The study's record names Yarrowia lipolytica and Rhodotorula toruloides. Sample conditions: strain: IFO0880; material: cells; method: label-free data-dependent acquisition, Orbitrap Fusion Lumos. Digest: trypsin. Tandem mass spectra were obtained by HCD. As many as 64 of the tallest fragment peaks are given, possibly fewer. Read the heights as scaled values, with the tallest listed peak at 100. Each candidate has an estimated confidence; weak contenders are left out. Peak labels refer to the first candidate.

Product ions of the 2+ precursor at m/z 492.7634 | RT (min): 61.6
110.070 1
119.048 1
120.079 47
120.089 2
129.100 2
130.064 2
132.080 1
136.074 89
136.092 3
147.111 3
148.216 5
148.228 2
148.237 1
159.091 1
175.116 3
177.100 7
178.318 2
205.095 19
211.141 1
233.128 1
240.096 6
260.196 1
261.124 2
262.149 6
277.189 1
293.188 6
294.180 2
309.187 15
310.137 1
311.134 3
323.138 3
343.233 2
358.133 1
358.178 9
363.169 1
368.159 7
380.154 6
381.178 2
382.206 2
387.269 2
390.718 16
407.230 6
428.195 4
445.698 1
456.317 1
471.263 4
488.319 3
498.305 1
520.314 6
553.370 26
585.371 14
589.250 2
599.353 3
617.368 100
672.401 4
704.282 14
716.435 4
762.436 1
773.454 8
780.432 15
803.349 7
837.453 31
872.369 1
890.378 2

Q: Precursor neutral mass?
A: A neutral mass of 983.512 Da follows from (m/z − 1.00728) × 2.

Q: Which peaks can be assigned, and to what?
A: 147.111 is y1 +K; 260.196 is y2 +L; 407.230 is y3 +M(ox); 520.314 is y4 +L; 617.368 is y5 +P; 309.187 is y5++; 780.432 is y6 +Y; 390.718 is y6++; 837.453 is y7 +G; 205.095 is b2 +FG; 368.159 is b3 +Y; 129.100 is y1-H2O; 343.233 is y3-CH4SO; 456.317 is y4-CH4SO; 553.370 is y5-CH4SO; 277.189 is y5-CH4SO++; 716.435 is y6-CH4SO; 382.206 is y6-NH3++; 773.454 is y7-CH4SO; 177.100 is a2; 211.141 is PL internal; 233.128 is YP-CO internal; 261.124 is YP internal; 358.178 is PLM(ox) internal; 471.263 is PLM(ox)L internal; 120.079 is F immonium; 136.074 is Y immonium

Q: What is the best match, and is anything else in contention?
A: FGYPLM(ox)LK, probability 99%

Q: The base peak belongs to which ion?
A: The ion observed at m/z 617.368 is y5. It represents the last 5 residues (PLMLK), charge 1+.

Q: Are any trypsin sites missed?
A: None were missed.

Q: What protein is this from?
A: Phosphoribosylaminoimidazole carboxylase (AAT19DRAFT_12132, A0A2T0AFF2, Rhodotorula toruloides), residues 175 to 182 (not unique: other genes encoding it, 3).